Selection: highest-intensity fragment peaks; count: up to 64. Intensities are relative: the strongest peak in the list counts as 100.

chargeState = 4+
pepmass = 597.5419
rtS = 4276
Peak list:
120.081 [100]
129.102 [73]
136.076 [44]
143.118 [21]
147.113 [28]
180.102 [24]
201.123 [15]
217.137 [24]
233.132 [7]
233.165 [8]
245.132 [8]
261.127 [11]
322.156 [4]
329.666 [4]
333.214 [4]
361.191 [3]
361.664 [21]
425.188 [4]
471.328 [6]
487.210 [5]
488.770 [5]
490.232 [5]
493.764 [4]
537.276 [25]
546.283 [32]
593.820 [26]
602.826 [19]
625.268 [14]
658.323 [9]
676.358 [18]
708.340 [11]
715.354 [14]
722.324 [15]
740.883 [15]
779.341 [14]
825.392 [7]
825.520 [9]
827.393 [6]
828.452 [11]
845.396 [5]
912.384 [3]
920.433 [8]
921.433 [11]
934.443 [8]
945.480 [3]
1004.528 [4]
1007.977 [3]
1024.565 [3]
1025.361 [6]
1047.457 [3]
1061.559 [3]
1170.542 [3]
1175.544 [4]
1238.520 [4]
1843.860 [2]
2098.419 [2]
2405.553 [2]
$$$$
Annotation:
147.113	y1 +K
425.188	y3 +M[Oxidation]M
625.268	y5 +AE
722.324	y6 +P
361.664	y6²⁺
779.341	y7 +G
1004.528	b9
546.283	b10²⁺ +S
602.826	b11²⁺ +I
676.358	b12²⁺ +F
740.883	b13²⁺ +E
129.102	y1-H2O
261.127	y2-NH3
361.191	y3-CH4SO
490.232	y4-CH4SO
658.323	y6-CH4SO
329.666	y6-CH4SO²⁺
493.764	b9-H2O²⁺
537.276	b10-H2O²⁺
593.820	b11-H2O²⁺
201.123	internal-SI
120.081	imm. F
Best hit: GRPEVIQSHSIFEQGPAEM[Oxidation]MK
Certainty: 70%
Could also be: GRPEVIQSHSIFEQGPAEMM[Oxidation]K (30%)
Species: Homo sapiens
Neutral mass: 2386.138 Da

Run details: The sample material stems from Homo sapiens. Sample details: strain: MDA-MB-231; material: cell lysate; extract: RNA pull-down with biotinylated antisense probe, on-bead tryptic digest. Digestion of the proteins employed trypsin. The measurements used Orbitrap Exploris 480 as the mass spectrometer and HCD for fragmentation.